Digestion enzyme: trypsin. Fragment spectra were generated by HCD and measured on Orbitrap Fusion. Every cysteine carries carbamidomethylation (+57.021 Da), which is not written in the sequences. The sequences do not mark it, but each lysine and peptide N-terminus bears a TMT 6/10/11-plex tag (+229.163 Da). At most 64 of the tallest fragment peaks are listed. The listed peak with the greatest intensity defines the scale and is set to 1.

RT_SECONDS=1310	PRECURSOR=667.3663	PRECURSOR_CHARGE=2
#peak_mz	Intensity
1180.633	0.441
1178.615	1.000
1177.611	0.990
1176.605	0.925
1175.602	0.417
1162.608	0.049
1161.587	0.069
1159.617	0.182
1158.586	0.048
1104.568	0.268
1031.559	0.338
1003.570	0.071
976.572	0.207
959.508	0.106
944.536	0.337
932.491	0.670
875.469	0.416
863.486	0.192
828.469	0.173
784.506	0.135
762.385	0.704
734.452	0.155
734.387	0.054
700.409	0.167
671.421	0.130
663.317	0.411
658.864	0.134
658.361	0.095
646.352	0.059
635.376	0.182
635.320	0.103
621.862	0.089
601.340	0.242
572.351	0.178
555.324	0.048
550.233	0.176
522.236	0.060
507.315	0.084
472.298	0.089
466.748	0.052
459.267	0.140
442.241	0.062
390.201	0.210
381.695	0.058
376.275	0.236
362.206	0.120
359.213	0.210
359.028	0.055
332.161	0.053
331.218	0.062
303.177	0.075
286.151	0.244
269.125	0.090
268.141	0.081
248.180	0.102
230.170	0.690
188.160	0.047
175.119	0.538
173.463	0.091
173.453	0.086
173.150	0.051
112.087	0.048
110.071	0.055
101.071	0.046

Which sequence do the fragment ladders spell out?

In neutral form, the 2+ precursor at m/z 667.3663 has a mass of 1332.718 Da.

y ions: C-terminus first, starting mass water plus a proton (19.018):
y1 175.119: +156.101 = R
y2 303.177: +128.058 = Q
y ion 459.267: +156.090 = perhaps R, or G + V (order unknown)
y ion 572.351: +113.084 = L/I
y ion 671.421: +99.070 = V
y ion 784.506: +113.085 = L/I
y ion 944.536: +160.030 = C(+57.02)
Intact peptide (MH+) less the final y ion: 389.19 = C(+57.02) with the terminal +229.16

From the N-terminus, the b series, with one proton (1.007) as its origin:
b1 390.201: +389.194 = C(+57.02) with the terminal +229.16
b2 550.233: +160.032 = C(+57.02)
b3 663.317: +113.084 = L/I
b4 762.385: +99.068 = V
b5 875.469: +113.084 = L/I
b6 932.491: +57.022 = G
b7 1031.559: +99.068 = V
b8 1159.617: +128.058 = Q
From the final b ion to the whole peptide (MH+ minus water): 156.10 = R

Spectrum assigned to CCLVLGVQR (calc. 1332.721 Da). Note that the steps do not separate L from I.

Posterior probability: 99%
What each peak is: {"175.119": "y1", "303.177": "y2", "459.267": "y4", "572.351": "y5", "671.421": "y6", "784.506": "y7", "944.536": "y8", "390.201": "b1", "550.233": "b2", "663.317": "b3", "762.385": "b4", "875.469": "b5", "932.491": "b6", "1031.559": "b7", "1159.617": "b8", "286.151": "y2-NH3", "442.241": "y4-NH3", "555.324": "y5-NH3", "362.206": "a1", "522.236": "a2", "635.320": "a3", "734.387": "a4", "1003.570": "a7", "658.361": "precursor-H2O(2+)", "101.071": "Imm-Q", "112.087": "Imm-R-NH3", "230.170": "cleaved tag", "658.864": "precursor-H2O(2+) isotope"}
Further peaks fit a co-eluting peptide: EIEVQMK [z=2] - y1 376.275, b2 472.298, y2 507.315, b3 601.340, y3 635.376, b4 700.409, b5 828.469, y5 863.486, b6 959.508, y6 976.572